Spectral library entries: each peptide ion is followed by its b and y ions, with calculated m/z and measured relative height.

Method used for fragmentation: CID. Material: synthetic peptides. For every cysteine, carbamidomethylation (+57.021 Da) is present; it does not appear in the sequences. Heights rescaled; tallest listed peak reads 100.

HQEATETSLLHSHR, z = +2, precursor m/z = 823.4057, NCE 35
266.125	19	b2
312.178	7	y2
395.167	11	b3
399.175	33	b7++
399.210	33	y3
425.238	1	y7++
466.204	10	b4
475.762	1	y8++
499.233	1	b9++
536.269	58	y4
540.283	2	y9++
555.775	1	b10++
567.252	9	b5
590.807	3	y10++
624.304	1	b11++
626.326	7	y11++
649.353	36	y5
667.820	7	b12++
690.847	8	y12++
696.295	18	b6
736.350	3	b13++
754.876	81	y13++
762.437	17	y6
797.342	31	b7
849.469	33	y7
884.374	8	b8
950.517	51	y8
997.458	17	b9
1079.559	32	y9
1110.543	36	b10
1180.607	43	y10
1247.601	30	b11
1251.644	42	y11
1334.634	8	b12
1380.687	100	y12
1471.692	15	b13
1508.745	6	y13

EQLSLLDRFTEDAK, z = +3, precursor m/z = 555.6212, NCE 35
167.092	1	y3++
218.150	3	y2
258.108	1	b2
282.137	1	y5++
333.177	1	y3
355.671	2	y6++
371.193	1	b3
433.722	3	y7++
458.225	1	b4
462.219	3	y4
478.264	1	b8++
491.235	27	y8++
547.777	43	y9++
551.798	1	b9++
563.267	5	y5
571.309	1	b5
602.322	1	b10++
604.320	26	y10++
647.836	100	y11++
684.393	1	b6
704.378	52	y12++
710.336	4	y6
724.357	4	b12++
759.875	1	b13++
768.407	1	y13++
799.420	1	b7
866.437	1	y7
955.521	1	b8
1102.589	1	b9
1203.637	1	b10

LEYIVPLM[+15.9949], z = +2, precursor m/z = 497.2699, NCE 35
166.053	5	y1
243.134	5	b2
279.137	3	y2
376.190	76	y3
406.197	7	b3
475.258	60	y4
519.281	44	b4
588.343	1	y5
618.350	100	b5
715.403	2	b6
751.406	2	y6
828.487	7	b7
880.448	1	y7

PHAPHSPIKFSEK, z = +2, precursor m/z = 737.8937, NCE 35
235.119	59	b2
276.155	1	y2
306.156	18	b3
314.154	1	b6++
363.187	7	y3
403.209	1	b4
419.222	1	b8++
468.263	1	y8++
483.269	1	b9++
510.256	12	y4
536.793	8	y9++
540.268	7	b5
556.804	3	b10++
585.319	6	y10++
600.320	4	b11++
620.838	29	y11++
627.300	9	b6
638.351	7	y5
664.841	36	b12++
689.367	21	y12++
724.353	1	b7
751.435	1	y6
837.437	7	b8
848.488	17	y7
935.520	16	y8
965.532	10	b9
1072.579	7	y9
1112.600	8	b10
1169.631	100	y10
1199.632	3	b11
1240.668	35	y11
1328.675	4	b12
1377.727	1	y12

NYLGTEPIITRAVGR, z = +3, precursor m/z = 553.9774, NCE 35
175.119	1	y1
201.627	1	y4++
232.140	1	y2
278.114	15	b2
330.201	1	y6++
331.209	1	y3
386.743	1	y7++
391.198	17	b3
402.246	1	y4
448.219	2	b4
491.811	9	y9++
549.267	1	b5
556.333	1	y10++
606.857	4	y11++
629.843	1	b11++
635.367	46	y12++
659.395	1	y6
678.309	1	b6
691.909	100	y13++
714.896	1	b13++
743.407	1	b14++
772.479	1	y7
1001.530	1	b9

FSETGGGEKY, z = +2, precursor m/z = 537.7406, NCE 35
182.081	29	y1
235.108	39	b2
277.134	1	y5++
310.176	21	y2
356.169	1	y7++
364.150	8	b3
420.690	6	y8++
439.219	4	y3
447.204	19	b9++
464.206	4	y9++
465.198	25	b4
496.240	11	y4
522.219	7	b5
553.262	26	y5
579.241	3	b6
610.283	69	y6
636.262	2	b7
711.331	73	y7
765.305	33	b8
840.373	100	y8
893.400	64	b9
927.405	28	y9

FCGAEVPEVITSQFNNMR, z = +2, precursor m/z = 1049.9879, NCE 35
306.159	1	y2
308.106	1	b2
365.128	2	b3
420.202	2	y3
436.165	2	b4
534.245	3	y4
565.208	5	b5
605.306	1	y10++
664.276	19	b6
681.314	5	y5
718.354	5	y12++
761.329	5	b7
767.888	2	y13++
809.372	7	y6
832.409	5	y14++
867.928	11	y15++
890.371	3	b8
896.404	10	y7
896.438	10	y16++
989.440	10	b9
997.452	22	y8
1102.524	10	b10
1110.536	18	y9
1203.571	4	b11
1209.604	4	y10
1290.604	2	b12
1338.647	2	y11
1418.662	5	b13
1435.700	100	y12
1534.768	10	y13
1663.811	3	y14
1679.773	1	b15
1734.848	1	y15
1791.869	1	y16
1793.816	1	b16
1924.857	1	b17
1951.900	1	y17

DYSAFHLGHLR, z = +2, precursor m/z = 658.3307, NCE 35
279.098	6	b2
288.203	7	y2
298.187	1	y5++
366.130	4	b3
366.717	11	y6++
425.262	11	y3
437.167	3	b4
440.251	12	y7++
446.203	1	b8++
475.770	14	y8++
482.283	65	y4
519.286	49	y9++
571.275	2	b10++
584.235	6	b5
595.367	49	y5
600.817	100	y10++
721.294	23	b6
732.426	68	y6
834.378	32	b7
879.495	33	y7
891.400	9	b8
950.532	12	y8
1028.458	10	b9
1037.564	12	y9
1141.542	11	b10

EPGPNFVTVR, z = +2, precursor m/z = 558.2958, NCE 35
175.119	18	y1
227.103	1	b2
274.187	19	y2
284.124	1	b3
311.190	1	y5++
368.211	1	y6++
375.235	100	y3
416.737	11	y7++
445.248	94	y8++
474.303	63	y4
493.775	3	y9++
495.220	1	b5
621.372	34	y5
642.288	1	b6
735.415	3	y6
741.357	1	b7
832.468	1	y7
889.489	8	y8
941.473	1	b9
986.542	1	y9

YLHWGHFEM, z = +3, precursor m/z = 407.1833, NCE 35
150.058	13	y1
207.610	1	b3++
277.155	4	b2
279.101	1	y2
282.118	1	y4++
300.650	1	b4++
310.628	1	y5++
329.161	1	b5++
397.690	11	b6++
414.214	3	b3
426.169	1	y3
471.224	9	b7++
472.198	9	y7++
528.740	11	y8++
535.746	100	b8++
563.228	1	y4
600.293	1	b4
620.250	1	y5
657.314	2	b5
794.373	2	b6
806.329	1	y6
941.442	1	b7
1070.484	1	b8

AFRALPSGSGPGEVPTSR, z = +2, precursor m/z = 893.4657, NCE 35
262.151	1	y2
363.199	1	y3
375.214	7	b3
444.240	1	b9++
446.251	3	b4
450.233	1	y9++
460.251	11	y4
521.277	1	b11++
522.259	1	y11++
559.320	45	y5
559.335	45	b5
614.302	3	y13++
614.309	3	b13++
656.388	1	b6
663.844	1	b14++
688.362	1	y6
712.370	1	b15++
743.420	3	b7
745.384	1	y7
762.894	1	b16++
784.413	5	y16++
800.441	3	b8
806.410	1	b17++
842.437	7	y8
857.947	2	y17++
887.473	1	b9
899.458	2	y9
944.495	5	b10
986.490	4	y10
1041.548	1	b11
1043.512	5	y11
1098.569	2	b12
1130.544	4	y12
1227.596	100	y13
1227.612	100	b13
1326.680	22	b14
1340.680	6	y14
1411.718	11	y15
1423.733	1	b15
1524.781	1	b16
1567.819	1	y16
1611.812	5	b17

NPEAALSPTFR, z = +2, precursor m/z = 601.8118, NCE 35
175.119	2	y1
212.103	8	b2
304.164	1	y5++
322.187	3	y2
341.146	16	b3
396.224	4	y7++
412.183	26	b4
423.235	3	y3
431.743	1	y8++
483.220	56	b5
496.264	3	y9++
520.288	97	y4
544.790	34	y10++
596.304	1	b6
607.320	100	y5
683.336	41	b7
720.404	80	y6
780.389	1	b8
791.441	77	y7
862.478	54	y8
881.436	1	b9
991.521	8	y9
1028.505	3	b10
1088.573	1	y10